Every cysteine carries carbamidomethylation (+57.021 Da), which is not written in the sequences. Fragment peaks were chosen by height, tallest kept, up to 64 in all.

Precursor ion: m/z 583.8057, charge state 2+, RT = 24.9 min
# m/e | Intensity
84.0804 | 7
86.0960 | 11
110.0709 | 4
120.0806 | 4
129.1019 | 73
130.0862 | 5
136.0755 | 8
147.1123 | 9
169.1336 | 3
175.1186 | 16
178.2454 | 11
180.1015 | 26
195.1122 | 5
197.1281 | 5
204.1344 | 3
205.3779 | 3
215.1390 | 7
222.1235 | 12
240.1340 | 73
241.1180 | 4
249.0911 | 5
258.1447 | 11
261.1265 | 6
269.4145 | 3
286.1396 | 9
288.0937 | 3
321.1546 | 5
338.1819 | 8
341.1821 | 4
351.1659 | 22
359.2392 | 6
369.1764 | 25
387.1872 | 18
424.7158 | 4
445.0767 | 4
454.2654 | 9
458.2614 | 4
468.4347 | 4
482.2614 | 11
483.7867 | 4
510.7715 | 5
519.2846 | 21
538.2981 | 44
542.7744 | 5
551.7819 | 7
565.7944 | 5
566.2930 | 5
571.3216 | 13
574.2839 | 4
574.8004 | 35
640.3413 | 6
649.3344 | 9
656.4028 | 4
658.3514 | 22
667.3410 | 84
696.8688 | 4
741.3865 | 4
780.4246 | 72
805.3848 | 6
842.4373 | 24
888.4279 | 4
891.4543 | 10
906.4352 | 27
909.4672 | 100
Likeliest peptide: EKEIESLYR
Match confidence: 0.99
Modifications: none
Molecular formula: C51H83N13O18
Theoretical neutral mass: 1165.5979 Da
Precursor error: -0.9 ppm
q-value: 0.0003
Precursor neutral mass: 1165.597 Da
Order not fixed by the main ion series: S6-L7
Fragment assignments:
mz,ion
175.1186,y1 +R
338.1819,y2 +Y
538.2981,y4 +SL
667.3410,y5 +E
780.4246,y6 +I
909.4672,y7 +E
519.2846,y8^2 +K
258.1447,b2 +EK
387.1872,b3 +E
321.1546,y2-NH3
649.3344,y5-H2O
891.4543,y7-H2O
510.7715,y8-NH3^2
240.1340,b2-H2O
241.1180,b2-NH3
369.1764,b3-H2O
482.2614,b4-H2O
574.8004,precursor-H2O^2
84.0804,imm(K-NH3)
86.0960,imm(L/I)
136.0755,imm(Y)

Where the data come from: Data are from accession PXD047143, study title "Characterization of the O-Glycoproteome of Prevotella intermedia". The biological material was derived from Prevotella intermedia ATCC 25611 = DSM 20706. Sample details: strain: ATCC 25611. Proteins were digested with trypsin. Mass spectrometer: Orbitrap Fusion Lumos.